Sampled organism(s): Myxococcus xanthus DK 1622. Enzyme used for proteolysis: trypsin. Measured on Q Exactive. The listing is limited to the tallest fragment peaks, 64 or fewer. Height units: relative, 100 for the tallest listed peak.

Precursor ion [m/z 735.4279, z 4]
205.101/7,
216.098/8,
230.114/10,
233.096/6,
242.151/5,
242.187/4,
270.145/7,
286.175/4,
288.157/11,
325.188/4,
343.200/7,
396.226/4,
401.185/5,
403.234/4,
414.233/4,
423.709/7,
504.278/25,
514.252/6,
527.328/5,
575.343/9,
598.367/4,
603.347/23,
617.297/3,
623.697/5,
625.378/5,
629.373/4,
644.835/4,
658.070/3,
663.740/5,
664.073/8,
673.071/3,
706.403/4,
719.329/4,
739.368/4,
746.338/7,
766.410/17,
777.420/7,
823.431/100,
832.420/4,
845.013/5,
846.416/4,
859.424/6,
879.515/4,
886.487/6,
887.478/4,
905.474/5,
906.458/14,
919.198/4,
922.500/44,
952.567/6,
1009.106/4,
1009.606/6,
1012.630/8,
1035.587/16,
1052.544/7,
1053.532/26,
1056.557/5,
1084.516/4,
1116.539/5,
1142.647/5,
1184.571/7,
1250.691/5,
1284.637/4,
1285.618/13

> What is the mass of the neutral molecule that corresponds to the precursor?
2937.682 Da, the result of (m/z minus 1.00728) times 4.

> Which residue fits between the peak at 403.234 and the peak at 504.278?
That is a gap of 101.044, so it matches threonine (T) (residue mass 101.048).

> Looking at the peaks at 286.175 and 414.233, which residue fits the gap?
The separation is 128.058, consistent with glutamine (Q) at residue mass 128.059.

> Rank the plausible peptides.
1) ALTQLKPFIHVAKLQSQLVGYVTVER - firm, 99%

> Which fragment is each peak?
216.098 [int QS]; 230.114 [int TQ]; 242.151 [int QL]; 242.187 [int LK]; 286.175 [b3+]; 325.188 [int LTQ-H2O]; 343.200 [int LTQ]; 396.226 [b4-H2O+]; 403.234 [y3+]; 414.233 [b4+]; 504.278 [y4+]; 575.343 [b10++]; 603.347 [y5+]; 673.071 [b18+++]; 766.410 [y6+]; 823.431 [y7+]; 845.013 [b15++]; 879.515 [b16-H2O++]; 905.474 [y8-NH3+]; 922.500 [y8+]; 952.567 [b17++]; 1009.106 [b18++]; 1009.606 [b18++ isotope]; 1012.630 [b9+]; 1035.587 [y9+]; 1142.647 [y20++]; 1250.691 [y11+]

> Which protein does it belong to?
Acetyltransferase, GNAT family (MXAN_6704, Q1CXQ2), residues 67 to 92.